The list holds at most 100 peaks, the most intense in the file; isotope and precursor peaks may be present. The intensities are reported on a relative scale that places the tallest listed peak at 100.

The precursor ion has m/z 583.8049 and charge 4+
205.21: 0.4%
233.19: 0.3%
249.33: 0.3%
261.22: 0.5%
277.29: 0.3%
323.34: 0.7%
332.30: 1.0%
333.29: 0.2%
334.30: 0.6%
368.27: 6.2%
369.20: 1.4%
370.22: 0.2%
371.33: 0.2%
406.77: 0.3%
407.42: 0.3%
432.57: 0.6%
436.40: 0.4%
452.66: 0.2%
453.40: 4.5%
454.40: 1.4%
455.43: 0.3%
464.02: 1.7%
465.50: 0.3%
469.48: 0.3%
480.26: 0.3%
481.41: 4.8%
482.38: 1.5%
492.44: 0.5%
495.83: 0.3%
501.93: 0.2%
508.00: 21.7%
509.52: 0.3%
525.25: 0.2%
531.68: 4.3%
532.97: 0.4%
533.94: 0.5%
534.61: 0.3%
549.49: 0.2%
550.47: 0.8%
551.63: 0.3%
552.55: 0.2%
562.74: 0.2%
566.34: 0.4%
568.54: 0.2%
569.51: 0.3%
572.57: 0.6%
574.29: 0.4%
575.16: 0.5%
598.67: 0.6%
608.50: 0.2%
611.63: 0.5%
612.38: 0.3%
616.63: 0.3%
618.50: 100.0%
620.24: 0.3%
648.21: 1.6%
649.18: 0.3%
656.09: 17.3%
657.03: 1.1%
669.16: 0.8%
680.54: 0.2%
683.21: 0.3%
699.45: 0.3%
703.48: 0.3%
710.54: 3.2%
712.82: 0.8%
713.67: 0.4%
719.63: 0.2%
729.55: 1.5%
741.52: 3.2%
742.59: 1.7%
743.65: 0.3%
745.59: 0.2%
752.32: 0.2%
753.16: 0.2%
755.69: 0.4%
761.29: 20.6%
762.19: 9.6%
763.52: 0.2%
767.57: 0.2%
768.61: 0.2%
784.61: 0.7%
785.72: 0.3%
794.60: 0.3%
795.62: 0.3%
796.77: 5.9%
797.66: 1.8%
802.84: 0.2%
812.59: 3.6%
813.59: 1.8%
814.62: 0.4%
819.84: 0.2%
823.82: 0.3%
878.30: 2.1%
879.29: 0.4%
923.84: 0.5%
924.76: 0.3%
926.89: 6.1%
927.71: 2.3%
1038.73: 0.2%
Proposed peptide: FGYLPYAPEVEEHAIEAIKR
Reliability: good
Other possibilities: none close
Mods: none; Elemental formula: C109H162N26O31; Calculated mass: 2331.1899 Da; Cleavages seen: 6 of 19; Neutral mass: 2331.190 Da
Ions assigned: 508.00 [y(13) 3+]; 761.29 [y(13) 2+]; 656.09 [y(17) 3+]; 368.27 [b(3)]; 926.89 [y(16) 2+]; 796.77 [y(14) 2+]; 481.41 [b(4)]; 453.40 [a(4)]; 531.68 [y(14) 3+]; 812.59 [b(7)]; 741.52 [b(6)]; 710.54 [y(18) 3+]; 878.30 [y(15) 2+]; 813.59 [b(7) 13C]; 742.59 [b(6) 13C]; 482.38 [b(4) 13C]; 369.20 [b(3) 13C]

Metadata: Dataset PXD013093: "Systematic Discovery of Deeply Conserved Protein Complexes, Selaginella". This one is from Selaginella moellendorffii. The peptides result from digestion with trypsin. Tandem mass spectra were obtained on Orbitrap Fusion Lumos. Fragment tolerance: 0.5 m/z.